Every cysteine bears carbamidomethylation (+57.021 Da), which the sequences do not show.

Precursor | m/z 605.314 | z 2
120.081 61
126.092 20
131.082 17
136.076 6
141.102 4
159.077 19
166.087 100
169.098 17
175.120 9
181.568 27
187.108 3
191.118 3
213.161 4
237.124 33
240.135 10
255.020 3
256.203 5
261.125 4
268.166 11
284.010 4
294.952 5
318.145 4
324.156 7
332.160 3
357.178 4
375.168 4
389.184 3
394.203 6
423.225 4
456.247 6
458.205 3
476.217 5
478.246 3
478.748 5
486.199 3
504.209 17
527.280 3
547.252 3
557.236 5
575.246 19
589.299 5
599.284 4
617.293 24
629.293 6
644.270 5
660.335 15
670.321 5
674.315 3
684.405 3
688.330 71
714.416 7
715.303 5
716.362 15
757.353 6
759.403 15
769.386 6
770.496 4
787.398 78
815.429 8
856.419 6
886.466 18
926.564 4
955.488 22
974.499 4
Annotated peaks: 166.09 = y1 +F, 237.12 = y2 +A, 324.16 = y3 +S, 423.23 = y4 +V, 169.10 = b2 +AP, 332.16 = b3 +Y, 389.18 = b4 +G, 575.25 = b6 +GE, 688.33 = b7 +L, 787.40 = b8 +V, 886.47 = b9 +V, 557.24 = b6-H2O, 670.32 = b7-H2O, 769.39 = b8-H2O, 955.49 = b10-H2O, 141.10 = a2, 547.25 = a6, 660.34 = a7, 759.40 = a8, 131.08 = int(SA-CO), 159.08 = int(SA), 187.11 = int(VS), 213.16 = int(LV), 261.13 = int(PY), 318.15 = int(PYG), 357.18 = int(GGEL), 375.17 = int(PYGG), 504.21 = int(PYGGE), 617.29 = int(PYGGEL), 120.08 = immonium F, 136.08 = immonium Y
Match: APYGGELVVSAF, confident, 99%
Calculated monoisotopic mass: 1208.6077 Da; Explained intensity: 74%; Cleavages seen: 9 of 11; Protein match: 2-isopropylmalate synthase 2, mitochondrial (LEU9, Q12166); Residues: 353-364; Precursor neutral mass: 1208.613 Da; Stretches of unproven order: A1-P2, G5-E6

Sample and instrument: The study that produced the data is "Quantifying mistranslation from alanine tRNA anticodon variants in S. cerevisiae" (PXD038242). Source species: Saccharomyces cerevisiae. Bead-beating lysis, reduction/alkylation, LysC digestion (or Sulfo-NHS acetylation plus trypsin for Lys variants), C18 stage-tip desalting; C18 nanoLC 95-min gradient, Orbitrap Eclipse data-dependent HCD MS/MS. Experimental condition: material: cells; medium: medium lacking leucine and uracil. Proteins were digested with trypsin. Spectra were acquired by HCD fragmentation; the instrument was Orbitrap Eclipse.